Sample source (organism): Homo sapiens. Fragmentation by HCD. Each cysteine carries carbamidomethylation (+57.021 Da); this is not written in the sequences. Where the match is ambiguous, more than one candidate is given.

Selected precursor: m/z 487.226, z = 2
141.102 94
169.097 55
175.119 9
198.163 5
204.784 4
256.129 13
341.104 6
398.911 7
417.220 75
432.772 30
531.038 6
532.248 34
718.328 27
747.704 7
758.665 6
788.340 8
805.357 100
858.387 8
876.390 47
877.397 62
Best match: PASWDQNR - 99%
Modified residues: none | Chemical formula: C41H60N14O14 | Share of listed intensity explained: 77% | Bonds covered: 6 of 7 | Protein's organism: Homo sapiens | Precursor neutral mass: 972.437 Da
Peak assignments: a2 = 141.102, b2 = 169.097, y1 = 175.119, b3 = 256.129, y3 = 417.220, y4 = 532.248, y5 = 718.328, y6 = 805.357, y7-H2O = 858.387, y7 = 876.390